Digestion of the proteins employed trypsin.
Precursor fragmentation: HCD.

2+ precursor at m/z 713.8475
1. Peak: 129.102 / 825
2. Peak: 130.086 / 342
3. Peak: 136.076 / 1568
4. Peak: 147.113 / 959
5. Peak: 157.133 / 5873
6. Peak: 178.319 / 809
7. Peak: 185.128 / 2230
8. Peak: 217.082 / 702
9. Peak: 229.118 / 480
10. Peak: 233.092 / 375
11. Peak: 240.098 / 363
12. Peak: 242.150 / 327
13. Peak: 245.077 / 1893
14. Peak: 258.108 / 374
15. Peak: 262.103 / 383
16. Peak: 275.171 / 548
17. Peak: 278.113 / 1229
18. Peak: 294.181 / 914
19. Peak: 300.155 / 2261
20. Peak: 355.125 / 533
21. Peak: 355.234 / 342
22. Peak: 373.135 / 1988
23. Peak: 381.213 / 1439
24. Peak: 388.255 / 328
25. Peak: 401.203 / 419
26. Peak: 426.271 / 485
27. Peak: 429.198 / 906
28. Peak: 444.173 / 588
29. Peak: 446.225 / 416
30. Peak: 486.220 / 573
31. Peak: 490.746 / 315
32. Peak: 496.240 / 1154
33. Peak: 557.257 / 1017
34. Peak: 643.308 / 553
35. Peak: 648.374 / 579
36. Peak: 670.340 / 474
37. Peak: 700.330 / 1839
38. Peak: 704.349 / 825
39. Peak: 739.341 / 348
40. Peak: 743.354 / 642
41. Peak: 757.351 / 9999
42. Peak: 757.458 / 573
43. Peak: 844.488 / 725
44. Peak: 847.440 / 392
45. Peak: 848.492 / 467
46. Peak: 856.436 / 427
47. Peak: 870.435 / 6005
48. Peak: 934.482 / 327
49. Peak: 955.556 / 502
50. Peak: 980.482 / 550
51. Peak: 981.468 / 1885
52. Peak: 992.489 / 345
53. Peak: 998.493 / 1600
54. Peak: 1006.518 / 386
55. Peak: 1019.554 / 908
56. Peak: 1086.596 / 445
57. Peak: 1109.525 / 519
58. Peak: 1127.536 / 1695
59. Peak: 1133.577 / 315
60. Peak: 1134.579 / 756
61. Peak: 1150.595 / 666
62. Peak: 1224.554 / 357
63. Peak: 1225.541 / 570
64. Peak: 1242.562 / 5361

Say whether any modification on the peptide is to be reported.
No.

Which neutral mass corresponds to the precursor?
With 1.00728 as the proton mass, (m/z − 1.00728) × 2 = 1425.680 Da.

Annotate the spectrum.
[(147.11, "y1 +K"), (294.18, "y2 +F"), (381.21, "y3 +S"), (496.24, "y4 +D"), (643.31, "y5 +F"), (700.33, "y6 +G"), (757.35, "y7 +G"), (870.44, "y8 +L"), (998.49, "y9 +Q"), (1127.54, "y10 +E"), (1242.56, "y11 +D"), (185.13, "b2 +AI"), (300.16, "b3 +D"), (429.20, "b4 +E"), (557.26, "b5 +Q"), (670.34, "b6 +L"), (129.10, "y1-18"), (130.09, "y1-17"), (739.34, "y7-18"), (980.48, "y9-18"), (981.47, "y9-17"), (490.75, "y9-18^2"), (1109.53, "y10-18"), (1224.55, "y11-18"), (1225.54, "y11-17"), (157.13, "a2"), (401.20, "a4"), (217.08, "internal-DE-28"), (229.12, "internal-ID"), (240.10, "internal-EQ-18"), (242.15, "internal-QL"), (245.08, "internal-DE"), (258.11, "internal-EQ"), (355.13, "internal-DEQ-18"), (373.14, "internal-DEQ"), (486.22, "internal-IDEQ")]

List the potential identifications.
AIDEQLGGFDSFK (prob. 99%)
Likely co-fragmented peptide: YNMGNSLLM(ox)IGAK (2+), giving y3 275.17, b2 278.11, y4 388.26, y6 648.37, y8 848.49, y10 1019.55, y11 1150.60